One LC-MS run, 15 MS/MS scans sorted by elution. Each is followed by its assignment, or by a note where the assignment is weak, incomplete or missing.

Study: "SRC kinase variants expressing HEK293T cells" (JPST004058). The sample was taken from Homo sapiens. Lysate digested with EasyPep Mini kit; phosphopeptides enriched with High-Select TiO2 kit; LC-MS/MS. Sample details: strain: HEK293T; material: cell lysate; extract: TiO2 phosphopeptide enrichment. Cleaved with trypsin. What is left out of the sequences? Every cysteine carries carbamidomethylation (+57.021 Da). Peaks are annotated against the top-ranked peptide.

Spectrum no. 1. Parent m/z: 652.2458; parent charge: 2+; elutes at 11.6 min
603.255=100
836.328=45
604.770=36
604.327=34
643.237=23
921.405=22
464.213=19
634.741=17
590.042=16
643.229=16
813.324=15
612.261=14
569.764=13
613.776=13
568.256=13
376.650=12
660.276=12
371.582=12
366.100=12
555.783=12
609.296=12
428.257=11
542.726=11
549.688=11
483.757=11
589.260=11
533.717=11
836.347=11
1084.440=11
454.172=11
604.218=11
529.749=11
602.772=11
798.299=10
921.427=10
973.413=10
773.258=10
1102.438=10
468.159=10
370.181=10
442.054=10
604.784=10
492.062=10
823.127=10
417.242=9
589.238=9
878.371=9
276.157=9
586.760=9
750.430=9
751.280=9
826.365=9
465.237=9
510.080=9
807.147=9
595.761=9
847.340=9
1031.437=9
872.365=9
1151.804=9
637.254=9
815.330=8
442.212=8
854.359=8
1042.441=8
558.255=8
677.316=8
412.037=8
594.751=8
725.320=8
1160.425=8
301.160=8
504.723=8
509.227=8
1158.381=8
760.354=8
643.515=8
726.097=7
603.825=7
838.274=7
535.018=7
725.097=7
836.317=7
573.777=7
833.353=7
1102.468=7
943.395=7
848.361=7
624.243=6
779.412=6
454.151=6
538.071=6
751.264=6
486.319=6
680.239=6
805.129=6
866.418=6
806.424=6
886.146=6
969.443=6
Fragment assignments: b3 at 301.160 | b4-H3PO4 at 370.181 | b4 at 468.159 | precursor-H3PO4²⁺ at 603.255 | y5 at 624.243 | precursor-H2O²⁺ at 643.237 | b6 at 680.239 | b7 at 751.280 | b8-H3PO4 at 813.324 | y7 at 836.328
Peptide candidates:
- GSRS[+79.9663]PDACMDK - high
Mass error: +2.8 ppm
Intensity explained: 20%

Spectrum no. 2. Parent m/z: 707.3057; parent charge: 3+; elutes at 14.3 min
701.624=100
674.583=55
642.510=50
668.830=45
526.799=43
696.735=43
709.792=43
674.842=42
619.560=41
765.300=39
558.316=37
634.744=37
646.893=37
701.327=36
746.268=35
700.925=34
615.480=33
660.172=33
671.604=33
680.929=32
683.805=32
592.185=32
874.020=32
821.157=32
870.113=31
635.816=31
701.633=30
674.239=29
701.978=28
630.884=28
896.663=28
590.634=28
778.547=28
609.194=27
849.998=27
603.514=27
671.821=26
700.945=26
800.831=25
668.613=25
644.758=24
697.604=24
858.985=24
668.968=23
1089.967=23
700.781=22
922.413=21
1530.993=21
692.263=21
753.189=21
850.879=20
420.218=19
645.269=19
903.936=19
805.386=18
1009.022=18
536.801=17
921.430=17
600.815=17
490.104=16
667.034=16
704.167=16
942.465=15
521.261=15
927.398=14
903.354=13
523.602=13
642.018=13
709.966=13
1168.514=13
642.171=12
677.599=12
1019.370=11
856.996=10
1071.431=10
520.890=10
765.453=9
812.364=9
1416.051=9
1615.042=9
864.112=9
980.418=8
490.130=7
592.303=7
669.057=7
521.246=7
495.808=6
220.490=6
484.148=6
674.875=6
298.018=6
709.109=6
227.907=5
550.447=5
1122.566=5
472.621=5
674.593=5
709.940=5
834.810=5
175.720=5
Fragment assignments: y4 at 420.218 | y5 at 521.261 | b4 at 558.316 | y6 at 592.303 | b10-H2O²⁺ at 634.744 | b11-NH3²⁺ at 692.263 | b11²⁺ at 700.781 | precursor-NH3³⁺ at 701.633 | y9 at 921.430
Peptide candidates:
- KRSWSS[+79.9663]EEESNQATGTSR - low
- KRSWS[+79.9663]SEEESNQATGTSR - low
- KRS[+79.9663]WSSEEESNQATGTSR - very low

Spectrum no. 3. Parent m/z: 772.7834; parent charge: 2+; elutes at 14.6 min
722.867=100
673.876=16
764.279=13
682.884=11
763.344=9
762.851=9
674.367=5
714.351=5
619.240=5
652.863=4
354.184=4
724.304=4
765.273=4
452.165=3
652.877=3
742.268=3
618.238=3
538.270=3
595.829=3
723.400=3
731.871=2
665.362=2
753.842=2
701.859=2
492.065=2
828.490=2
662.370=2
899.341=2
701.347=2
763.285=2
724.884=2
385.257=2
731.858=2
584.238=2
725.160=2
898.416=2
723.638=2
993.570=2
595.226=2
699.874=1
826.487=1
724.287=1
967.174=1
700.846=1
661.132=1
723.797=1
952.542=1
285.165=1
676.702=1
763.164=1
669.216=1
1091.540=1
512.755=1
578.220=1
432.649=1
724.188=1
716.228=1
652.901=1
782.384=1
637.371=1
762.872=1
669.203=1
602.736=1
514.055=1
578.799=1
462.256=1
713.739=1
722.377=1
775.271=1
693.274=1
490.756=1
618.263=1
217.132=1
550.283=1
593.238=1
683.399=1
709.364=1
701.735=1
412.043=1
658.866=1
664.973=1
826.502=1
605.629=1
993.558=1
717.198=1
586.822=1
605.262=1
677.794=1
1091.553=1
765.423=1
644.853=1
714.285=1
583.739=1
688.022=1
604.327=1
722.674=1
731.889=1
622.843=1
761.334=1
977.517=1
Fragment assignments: y7 at 723.400 | precursor-H3PO4²⁺ at 723.797 | b7-H3PO4 at 724.188 | precursor-NH3²⁺ at 764.279
Peptide candidates:
- S[+79.9663]GS[+79.9663]MDPSGAHPSVR - low
- S[+79.9663]GSMDPS[+79.9663]GAHPSVR - very low

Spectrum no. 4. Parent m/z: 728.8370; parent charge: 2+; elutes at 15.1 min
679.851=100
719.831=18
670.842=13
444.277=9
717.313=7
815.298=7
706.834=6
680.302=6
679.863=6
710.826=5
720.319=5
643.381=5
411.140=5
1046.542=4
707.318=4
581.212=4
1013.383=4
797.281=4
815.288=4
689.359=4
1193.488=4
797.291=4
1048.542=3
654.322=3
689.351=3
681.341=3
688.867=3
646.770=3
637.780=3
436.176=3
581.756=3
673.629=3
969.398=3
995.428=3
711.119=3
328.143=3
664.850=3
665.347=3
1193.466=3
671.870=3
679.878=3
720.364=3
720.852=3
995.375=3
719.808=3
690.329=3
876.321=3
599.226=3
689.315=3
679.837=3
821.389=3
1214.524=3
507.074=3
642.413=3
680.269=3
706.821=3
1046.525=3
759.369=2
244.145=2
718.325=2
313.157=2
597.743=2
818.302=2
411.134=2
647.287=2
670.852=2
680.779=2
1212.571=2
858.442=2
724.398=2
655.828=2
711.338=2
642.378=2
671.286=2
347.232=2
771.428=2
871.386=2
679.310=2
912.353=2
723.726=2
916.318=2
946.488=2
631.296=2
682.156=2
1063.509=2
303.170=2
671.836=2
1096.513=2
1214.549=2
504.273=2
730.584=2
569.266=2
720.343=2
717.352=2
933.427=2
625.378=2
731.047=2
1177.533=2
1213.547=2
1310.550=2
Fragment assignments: b2 at 244.145 | b3-H3PO4 at 313.157 | y3 at 347.232 | b3 at 411.140 | y4 at 444.277 | b5-H2O at 581.212 | b11-NH3²⁺ at 597.743 | b5 at 599.226 | y6 at 642.378 | b12-H2O²⁺ at 646.770 | precursor-H3PO4²⁺ at 679.851 | b7-H3PO4 at 717.313 | precursor-H2O²⁺ at 719.831 | precursor-NH3²⁺ at 720.319 | y7 at 771.428 | b7-H2O at 797.281 | b7 at 815.288 | y8 at 858.442 | b8 at 912.353 | b9-H2O at 995.375 | b9 at 1013.383 | y10 at 1046.542 | b11-H2O at 1193.488 | b12-H3PO4 at 1212.571 | y11 at 1213.547 | y11+i at 1214.549 | b12 at 1310.550
Peptide candidates:
- RSS[+79.9663]TSSEPTPTVK - moderate
- RS[+79.9663]STSSEPTPTVK - very low

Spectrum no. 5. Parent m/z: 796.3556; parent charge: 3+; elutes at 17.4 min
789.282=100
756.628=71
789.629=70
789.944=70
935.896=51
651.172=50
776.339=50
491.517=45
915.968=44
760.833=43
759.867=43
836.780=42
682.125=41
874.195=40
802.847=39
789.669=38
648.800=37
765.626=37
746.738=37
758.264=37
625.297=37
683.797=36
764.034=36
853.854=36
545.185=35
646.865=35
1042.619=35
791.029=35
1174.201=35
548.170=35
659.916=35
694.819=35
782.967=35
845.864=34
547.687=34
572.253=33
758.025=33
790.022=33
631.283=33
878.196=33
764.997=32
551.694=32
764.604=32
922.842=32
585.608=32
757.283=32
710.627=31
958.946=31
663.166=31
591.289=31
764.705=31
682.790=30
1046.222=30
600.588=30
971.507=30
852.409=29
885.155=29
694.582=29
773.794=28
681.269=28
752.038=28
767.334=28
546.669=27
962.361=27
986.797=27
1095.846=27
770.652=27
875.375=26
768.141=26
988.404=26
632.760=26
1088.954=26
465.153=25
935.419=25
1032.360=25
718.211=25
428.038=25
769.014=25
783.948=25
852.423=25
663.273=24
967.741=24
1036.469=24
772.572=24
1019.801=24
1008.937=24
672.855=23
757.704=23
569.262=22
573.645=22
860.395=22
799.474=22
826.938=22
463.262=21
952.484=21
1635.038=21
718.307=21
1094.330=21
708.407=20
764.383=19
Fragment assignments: y13²⁺ at 625.297 | b12²⁺ at 682.790 | b13²⁺ at 718.307 | y8 at 764.383 | y18-H3PO4²⁺ at 860.395 | b17-H2O²⁺ at 875.375 | y10-NH3 at 935.419
Peptide candidates:
- NEKPTQS[+79.9663]VSSPEATSGSTGSVEK - very low
- NEKPT[+79.9663]QSVSSPEATSGSTGSVEK - very low
- NEKPTQSVS[+79.9663]SPEATSGSTGSVEK - very low

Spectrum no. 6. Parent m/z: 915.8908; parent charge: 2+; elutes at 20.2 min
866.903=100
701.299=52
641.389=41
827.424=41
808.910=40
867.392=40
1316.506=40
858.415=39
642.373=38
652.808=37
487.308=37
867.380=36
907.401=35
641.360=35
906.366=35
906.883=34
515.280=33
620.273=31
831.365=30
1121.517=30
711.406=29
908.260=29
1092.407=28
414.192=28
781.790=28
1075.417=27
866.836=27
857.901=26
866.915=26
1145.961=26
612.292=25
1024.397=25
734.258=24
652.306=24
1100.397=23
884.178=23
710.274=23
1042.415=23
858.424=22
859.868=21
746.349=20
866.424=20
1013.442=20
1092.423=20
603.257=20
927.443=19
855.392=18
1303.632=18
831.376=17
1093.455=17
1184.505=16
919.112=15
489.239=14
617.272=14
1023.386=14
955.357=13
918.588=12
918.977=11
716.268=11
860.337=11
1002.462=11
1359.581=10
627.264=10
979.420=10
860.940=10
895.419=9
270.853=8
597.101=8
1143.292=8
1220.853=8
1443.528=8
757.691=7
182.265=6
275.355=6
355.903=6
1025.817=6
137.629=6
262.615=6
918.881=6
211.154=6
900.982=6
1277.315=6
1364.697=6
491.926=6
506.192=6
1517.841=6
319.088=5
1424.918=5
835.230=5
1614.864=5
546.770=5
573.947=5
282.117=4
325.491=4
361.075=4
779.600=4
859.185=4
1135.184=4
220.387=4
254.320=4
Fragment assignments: y4 at 487.308 | b6-H3PO4 at 612.292 | y6 at 641.389 | y12-H3PO4²⁺ at 652.306 | y12-H3PO4²⁺+i at 652.808 | y12²⁺ at 701.299 | b6 at 710.274 | precursor-H3PO4²⁺ at 866.903 | y8 at 895.419 | precursor-H2O²⁺ at 906.883 | b9 at 1023.386 | b10-H3PO4 at 1092.423 | y10 at 1121.517 | y12-H3PO4 at 1303.632 | b13 at 1443.528
Peptide candidates:
- VTNDIS[+79.9663]PESS[+79.9663]PGVGRR - moderate
- VTNDIS[+79.9663]PES[+79.9663]SPGVGRR - very low

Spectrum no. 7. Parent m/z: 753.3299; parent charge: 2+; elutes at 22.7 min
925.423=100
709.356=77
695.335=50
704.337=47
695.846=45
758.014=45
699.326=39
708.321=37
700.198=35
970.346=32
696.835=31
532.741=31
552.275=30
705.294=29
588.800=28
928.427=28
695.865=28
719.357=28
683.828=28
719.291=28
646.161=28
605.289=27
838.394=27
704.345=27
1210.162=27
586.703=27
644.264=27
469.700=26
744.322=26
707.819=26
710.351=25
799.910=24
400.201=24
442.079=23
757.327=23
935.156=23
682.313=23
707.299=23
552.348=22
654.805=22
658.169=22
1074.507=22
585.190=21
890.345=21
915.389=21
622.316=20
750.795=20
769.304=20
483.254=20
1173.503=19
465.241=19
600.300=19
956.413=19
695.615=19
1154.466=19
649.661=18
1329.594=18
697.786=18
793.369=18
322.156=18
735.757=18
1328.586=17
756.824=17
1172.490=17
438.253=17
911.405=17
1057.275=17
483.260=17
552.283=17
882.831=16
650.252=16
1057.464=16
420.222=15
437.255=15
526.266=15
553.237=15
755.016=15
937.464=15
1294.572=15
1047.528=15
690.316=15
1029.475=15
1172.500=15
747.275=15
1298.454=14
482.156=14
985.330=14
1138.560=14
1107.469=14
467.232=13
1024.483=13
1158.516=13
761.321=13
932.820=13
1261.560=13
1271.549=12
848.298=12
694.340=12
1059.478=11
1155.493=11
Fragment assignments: y4-H2O at 420.222 | b5 at 482.156 | b6-H3PO4 at 483.254 | y11-NH3²⁺ at 532.741 | y6-NH3 at 605.289 | y6 at 622.316 | y13-H2O²⁺ at 644.264 | b7-H2O at 650.252 | y14-H3PO4²⁺ at 654.805 | b8-H3PO4 at 699.326 | precursor-H3PO4²⁺ at 704.345 | y7 at 709.356 | precursor-H2O²⁺ at 744.322 | y8 at 838.394 | y9 at 925.423 | y10 at 1024.483 | y12 at 1138.560 | b14-H3PO4 at 1261.560
Peptide candidates:
- VTS[+79.9663]GGVSESPSGFSK - moderate
- VT[+79.9663]SGGVSESPSGFSK - very low

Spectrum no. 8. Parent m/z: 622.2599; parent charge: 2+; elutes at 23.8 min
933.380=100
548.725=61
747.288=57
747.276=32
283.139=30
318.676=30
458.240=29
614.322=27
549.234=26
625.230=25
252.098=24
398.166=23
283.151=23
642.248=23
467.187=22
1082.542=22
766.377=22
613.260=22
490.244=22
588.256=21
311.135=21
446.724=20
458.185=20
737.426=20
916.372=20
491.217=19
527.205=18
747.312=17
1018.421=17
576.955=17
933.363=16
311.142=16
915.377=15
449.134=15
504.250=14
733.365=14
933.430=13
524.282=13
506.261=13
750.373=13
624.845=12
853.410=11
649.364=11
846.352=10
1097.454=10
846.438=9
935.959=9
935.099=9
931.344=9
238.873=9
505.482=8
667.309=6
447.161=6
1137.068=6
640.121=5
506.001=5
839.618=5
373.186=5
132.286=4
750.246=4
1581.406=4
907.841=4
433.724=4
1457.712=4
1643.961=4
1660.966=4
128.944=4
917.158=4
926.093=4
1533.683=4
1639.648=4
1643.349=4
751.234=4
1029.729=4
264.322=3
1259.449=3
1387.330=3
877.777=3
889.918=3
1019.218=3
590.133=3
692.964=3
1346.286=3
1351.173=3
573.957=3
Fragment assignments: a2 at 283.139 | b2 at 311.142 | b3 at 398.166 | y8-H2O²⁺ at 458.185 | y8²⁺ at 467.187 | y5 at 504.250 | y9²⁺ at 548.725 | precursor-H2O²⁺ at 613.260 | y6 at 747.288 | y7 at 846.352 | y8-H2O at 915.377 | y8-NH3 at 916.372 | y8 at 933.380
Peptide candidates:
- FYSVY[+79.9663]GSGQR - high
Mass error: -1.5 ppm
Intensity explained: 34%

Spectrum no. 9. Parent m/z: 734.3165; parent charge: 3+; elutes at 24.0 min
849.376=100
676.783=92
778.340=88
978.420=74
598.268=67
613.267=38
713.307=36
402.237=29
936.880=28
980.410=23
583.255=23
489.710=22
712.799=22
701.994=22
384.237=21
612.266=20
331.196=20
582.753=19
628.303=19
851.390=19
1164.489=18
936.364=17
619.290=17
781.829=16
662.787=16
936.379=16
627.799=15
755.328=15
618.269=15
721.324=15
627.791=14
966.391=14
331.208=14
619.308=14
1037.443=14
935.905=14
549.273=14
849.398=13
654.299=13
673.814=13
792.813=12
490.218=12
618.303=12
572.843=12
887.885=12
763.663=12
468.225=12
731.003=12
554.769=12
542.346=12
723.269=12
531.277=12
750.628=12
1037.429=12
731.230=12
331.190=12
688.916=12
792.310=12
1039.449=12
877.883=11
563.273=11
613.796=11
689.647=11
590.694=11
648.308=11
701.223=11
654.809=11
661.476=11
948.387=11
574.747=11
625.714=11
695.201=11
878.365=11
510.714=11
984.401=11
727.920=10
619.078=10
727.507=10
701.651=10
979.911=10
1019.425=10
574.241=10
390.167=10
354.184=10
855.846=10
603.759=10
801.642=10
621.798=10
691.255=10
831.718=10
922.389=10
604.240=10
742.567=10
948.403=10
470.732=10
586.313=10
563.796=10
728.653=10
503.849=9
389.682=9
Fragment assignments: y3 at 331.196 | b4 at 384.237 | y4 at 402.237 | y9²⁺ at 489.710 | b11-NH3²⁺ at 510.714 | y5 at 531.277 | b12-H3PO4²⁺ at 563.273 | y10-NH3²⁺ at 574.241 | y10-NH3²⁺+i at 574.747 | y10²⁺ at 582.753 | y10²⁺+i at 583.255 | b12-NH3²⁺ at 603.759 | b12²⁺ at 612.266 | y11²⁺ at 618.269 | y6 at 618.303 | b13-H3PO4²⁺ at 627.799 | b13-H3PO4²⁺+i at 628.303 | b13²⁺ at 676.783 | precursor-H3PO4³⁺ at 701.651 | precursor-NH3³⁺ at 728.653 | y7 at 778.340 | b15²⁺ at 792.310 | b15²⁺+i at 792.813 | y8 at 849.376 | b10-H2O at 948.387 | b10 at 966.391 | y9 at 978.420 | b19²⁺ at 984.401 | b11-H2O at 1019.425 | b11 at 1037.443 | y10 at 1164.489
Peptide candidates:
- AGVRPS[+79.9663]SSGSAWEACSEAPSK - very low
- AGVRPSS[+79.9663]SGSAWEACSEAPSK - very low
- AGVRPSSS[+79.9663]GSAWEACSEAPSK - very low

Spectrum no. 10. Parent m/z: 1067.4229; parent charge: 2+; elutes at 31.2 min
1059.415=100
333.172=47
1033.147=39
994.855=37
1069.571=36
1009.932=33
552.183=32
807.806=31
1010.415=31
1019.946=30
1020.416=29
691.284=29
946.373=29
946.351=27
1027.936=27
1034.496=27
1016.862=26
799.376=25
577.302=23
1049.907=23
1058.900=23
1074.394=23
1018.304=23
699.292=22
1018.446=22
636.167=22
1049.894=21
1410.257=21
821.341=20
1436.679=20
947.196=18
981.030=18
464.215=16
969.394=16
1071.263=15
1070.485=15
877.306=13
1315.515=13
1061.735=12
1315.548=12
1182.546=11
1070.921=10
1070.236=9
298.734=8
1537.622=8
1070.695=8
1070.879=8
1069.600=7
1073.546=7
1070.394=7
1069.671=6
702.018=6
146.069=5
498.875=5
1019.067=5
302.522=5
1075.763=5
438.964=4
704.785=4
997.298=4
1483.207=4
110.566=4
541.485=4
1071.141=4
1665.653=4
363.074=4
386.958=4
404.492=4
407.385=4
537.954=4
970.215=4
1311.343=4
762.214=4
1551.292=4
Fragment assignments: y3 at 333.172 | y4 at 464.215 | y5 at 577.302 | y12²⁺ at 807.806 | b6 at 877.306 | y14²⁺ at 946.351 | precursor-H3PO4²⁺ at 1018.446 | precursor-NH3²⁺ at 1058.900
Peptide candidates:
- LEYNY[+79.9663]NS[+79.9663]HNVYIMADK - low
- LEY[+79.9663]NYNS[+79.9663]HNVYIMADK - very low
- LEYNY[+79.9663]NSHNVY[+79.9663]IMADK - very low
- LEYNYNS[+79.9663]HNVY[+79.9663]IMADK - very low

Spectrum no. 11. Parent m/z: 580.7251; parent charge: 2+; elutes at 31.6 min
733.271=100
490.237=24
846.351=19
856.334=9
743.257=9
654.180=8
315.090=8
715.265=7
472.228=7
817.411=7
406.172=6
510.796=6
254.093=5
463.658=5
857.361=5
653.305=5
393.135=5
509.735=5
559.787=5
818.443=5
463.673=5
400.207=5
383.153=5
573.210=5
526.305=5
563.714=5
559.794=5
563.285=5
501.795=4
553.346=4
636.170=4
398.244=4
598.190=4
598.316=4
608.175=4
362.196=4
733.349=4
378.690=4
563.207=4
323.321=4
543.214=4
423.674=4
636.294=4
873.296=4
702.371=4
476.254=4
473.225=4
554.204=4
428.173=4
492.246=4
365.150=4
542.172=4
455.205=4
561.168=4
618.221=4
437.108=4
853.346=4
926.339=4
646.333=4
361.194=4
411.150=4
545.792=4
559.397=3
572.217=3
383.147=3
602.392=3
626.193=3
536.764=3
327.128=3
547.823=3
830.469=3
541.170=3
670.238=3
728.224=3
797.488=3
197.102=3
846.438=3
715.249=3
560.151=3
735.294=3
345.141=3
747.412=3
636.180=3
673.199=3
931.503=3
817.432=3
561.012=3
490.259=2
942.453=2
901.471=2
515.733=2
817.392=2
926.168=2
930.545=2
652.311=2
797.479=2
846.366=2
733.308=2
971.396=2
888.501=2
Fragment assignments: b2 at 327.128 | b3 at 428.173 | y3 at 455.205 | precursor-NH3²⁺ at 572.217 | y5-H2O at 715.265 | y5 at 733.271
Peptide candidates:
- YYTPT[+79.9663]IS[+79.9663]R - very low
- YYT[+79.9663]PTIS[+79.9663]R - very low

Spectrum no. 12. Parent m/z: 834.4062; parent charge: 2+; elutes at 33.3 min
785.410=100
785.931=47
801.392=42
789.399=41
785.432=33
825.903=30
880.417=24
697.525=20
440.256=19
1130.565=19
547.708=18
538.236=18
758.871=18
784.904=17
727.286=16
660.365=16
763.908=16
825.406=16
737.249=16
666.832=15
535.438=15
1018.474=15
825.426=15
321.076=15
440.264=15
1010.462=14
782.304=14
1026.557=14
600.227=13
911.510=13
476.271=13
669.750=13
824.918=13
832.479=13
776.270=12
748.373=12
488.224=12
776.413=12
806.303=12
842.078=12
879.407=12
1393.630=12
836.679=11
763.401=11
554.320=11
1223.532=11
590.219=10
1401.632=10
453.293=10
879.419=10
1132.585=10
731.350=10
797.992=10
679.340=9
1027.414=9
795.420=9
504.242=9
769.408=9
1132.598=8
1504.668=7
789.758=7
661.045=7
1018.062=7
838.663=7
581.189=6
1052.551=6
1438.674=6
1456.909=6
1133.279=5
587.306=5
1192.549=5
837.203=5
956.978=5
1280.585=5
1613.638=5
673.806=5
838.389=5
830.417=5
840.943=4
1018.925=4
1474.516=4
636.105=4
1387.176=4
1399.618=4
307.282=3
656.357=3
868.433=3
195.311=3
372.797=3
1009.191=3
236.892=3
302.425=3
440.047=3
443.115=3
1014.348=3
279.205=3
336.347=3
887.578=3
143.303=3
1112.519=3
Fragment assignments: b4-H3PO4 at 440.264 | y4 at 476.271 | b4 at 538.236 | y6 at 660.365 | b6-NH3 at 731.350 | b6 at 748.373 | precursor-H3PO4²⁺ at 785.410 | y7 at 789.399 | precursor-H2O²⁺ at 825.406 | precursor-NH3²⁺ at 825.903 | b7 at 879.419 | y10 at 1130.565 | b10 at 1192.549 | b13-NH3 at 1504.668
Peptide candidates:
- RITS[+79.9663]PLMEPSSIEK - high
- RIT[+79.9663]SPLMEPSSIEK - very low
Mass error: -1.4 ppm
Intensity explained: 27%

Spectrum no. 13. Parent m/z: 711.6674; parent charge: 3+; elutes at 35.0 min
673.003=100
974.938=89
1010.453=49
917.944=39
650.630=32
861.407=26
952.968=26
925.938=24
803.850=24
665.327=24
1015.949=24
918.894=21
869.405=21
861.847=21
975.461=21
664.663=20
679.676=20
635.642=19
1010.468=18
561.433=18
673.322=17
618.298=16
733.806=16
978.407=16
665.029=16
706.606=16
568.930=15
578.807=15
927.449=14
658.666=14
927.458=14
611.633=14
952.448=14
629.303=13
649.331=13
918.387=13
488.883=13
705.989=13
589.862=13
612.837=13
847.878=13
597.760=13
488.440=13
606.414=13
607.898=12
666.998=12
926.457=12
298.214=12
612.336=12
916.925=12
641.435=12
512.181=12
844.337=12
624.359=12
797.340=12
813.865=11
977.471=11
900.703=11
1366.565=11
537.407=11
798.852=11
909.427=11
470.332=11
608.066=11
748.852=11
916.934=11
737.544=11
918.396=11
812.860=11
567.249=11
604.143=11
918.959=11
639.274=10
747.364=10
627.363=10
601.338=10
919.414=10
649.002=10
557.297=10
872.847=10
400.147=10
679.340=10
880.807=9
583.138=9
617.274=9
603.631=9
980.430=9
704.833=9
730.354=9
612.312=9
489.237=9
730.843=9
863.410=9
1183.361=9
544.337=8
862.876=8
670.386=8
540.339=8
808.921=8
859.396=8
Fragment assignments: b3 at 298.214 | y3 at 400.147 | b5 at 540.339 | precursor-NH3³⁺ at 705.989 | y13²⁺ at 797.340 | y14-H3PO4²⁺ at 812.860 | y14²⁺ at 861.847 | y15-H3PO4²⁺ at 869.405 | b16-NH3²⁺ at 909.427 | b16²⁺ at 917.944 | y15²⁺ at 918.396 | y15²⁺+i at 918.894 | y16-H3PO4²⁺ at 925.938 | b17-H3PO4²⁺ at 952.448 | y16²⁺ at 974.938 | y8 at 978.407 | y17²⁺ at 1010.453
Peptide candidates:
- IALLEEENSRPHTNETS[+79.9663]L - high
- IALLEEENSRPHTNET[+79.9663]SL - very low
Mass error: +0.8 ppm
Intensity explained: 25%

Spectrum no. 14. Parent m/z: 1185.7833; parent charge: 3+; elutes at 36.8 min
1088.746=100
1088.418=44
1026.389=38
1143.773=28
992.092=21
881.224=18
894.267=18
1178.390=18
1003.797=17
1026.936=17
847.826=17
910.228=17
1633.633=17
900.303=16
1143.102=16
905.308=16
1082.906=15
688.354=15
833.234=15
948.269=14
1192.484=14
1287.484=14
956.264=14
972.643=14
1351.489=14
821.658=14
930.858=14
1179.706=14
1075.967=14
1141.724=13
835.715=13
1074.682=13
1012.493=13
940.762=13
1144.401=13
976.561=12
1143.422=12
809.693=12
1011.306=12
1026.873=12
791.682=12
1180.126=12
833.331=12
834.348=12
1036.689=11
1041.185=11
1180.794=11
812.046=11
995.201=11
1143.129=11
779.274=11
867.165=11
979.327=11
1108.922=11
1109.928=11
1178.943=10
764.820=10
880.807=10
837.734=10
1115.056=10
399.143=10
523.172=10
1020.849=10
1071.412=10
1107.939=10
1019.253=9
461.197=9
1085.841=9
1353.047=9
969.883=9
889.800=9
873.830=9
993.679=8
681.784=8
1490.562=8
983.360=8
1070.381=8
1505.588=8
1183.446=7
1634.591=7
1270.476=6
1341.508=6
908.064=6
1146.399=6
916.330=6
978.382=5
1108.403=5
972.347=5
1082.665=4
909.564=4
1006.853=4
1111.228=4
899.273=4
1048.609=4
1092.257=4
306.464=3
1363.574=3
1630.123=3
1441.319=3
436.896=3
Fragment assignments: b4 at 461.197 | y12²⁺ at 681.784 | b8 at 983.360 | y17²⁺ at 1026.389 | b9 at 1070.381 | y28³⁺ at 1088.418 | y28³⁺+i at 1088.746 | y18²⁺ at 1107.939 | y19²⁺ at 1143.422 | y20²⁺ at 1178.943 | precursor-NH3³⁺ at 1180.126 | b11 at 1270.476 | b12 at 1341.508 | y25²⁺ at 1490.562
Peptide candidates:
- [+42.0106]-SYPADDYESEAAYDPYAY[+79.9663]PSDYDMHTGDPK - low
- [+42.0106]-SYPADDYESEAAYDPYAYPSDY[+79.9663]DMHTGDPK - very low
- [+42.0106]-SYPADDYESEAAYDPY[+79.9663]AYPSDYDMHTGDPK - very low
- [+42.0106]-SYPADDYESEAAY[+79.9663]DPYAYPSDYDMHTGDPK - very low

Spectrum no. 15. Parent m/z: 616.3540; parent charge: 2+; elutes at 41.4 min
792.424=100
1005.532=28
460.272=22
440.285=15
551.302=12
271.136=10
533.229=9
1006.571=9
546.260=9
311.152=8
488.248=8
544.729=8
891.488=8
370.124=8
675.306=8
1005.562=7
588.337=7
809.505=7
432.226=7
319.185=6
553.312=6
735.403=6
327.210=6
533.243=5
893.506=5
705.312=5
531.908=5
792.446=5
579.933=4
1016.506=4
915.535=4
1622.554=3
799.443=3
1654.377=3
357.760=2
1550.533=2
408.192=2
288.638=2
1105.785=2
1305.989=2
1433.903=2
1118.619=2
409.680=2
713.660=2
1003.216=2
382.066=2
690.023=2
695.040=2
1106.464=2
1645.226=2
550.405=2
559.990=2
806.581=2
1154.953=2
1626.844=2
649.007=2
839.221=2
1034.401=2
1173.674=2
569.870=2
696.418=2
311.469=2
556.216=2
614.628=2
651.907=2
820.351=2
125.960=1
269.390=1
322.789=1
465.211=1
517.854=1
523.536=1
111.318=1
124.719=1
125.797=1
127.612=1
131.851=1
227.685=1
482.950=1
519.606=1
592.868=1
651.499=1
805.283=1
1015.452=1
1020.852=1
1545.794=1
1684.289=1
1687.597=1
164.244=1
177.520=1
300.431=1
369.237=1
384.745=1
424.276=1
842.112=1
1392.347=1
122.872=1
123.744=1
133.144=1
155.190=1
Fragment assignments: int(VGFQ) at 432.226 | b4 at 440.285 | y4 at 460.272 | y10-NH3²⁺ at 551.302 | y5 at 588.337 | y6 at 735.403 | y7 at 792.424 | y8 at 891.488 | y9 at 1005.532 | y10 at 1118.619
Peptide candidates:
- LLNVGFQEALK - very high
Mass error: -3.1 ppm
Intensity explained: 45%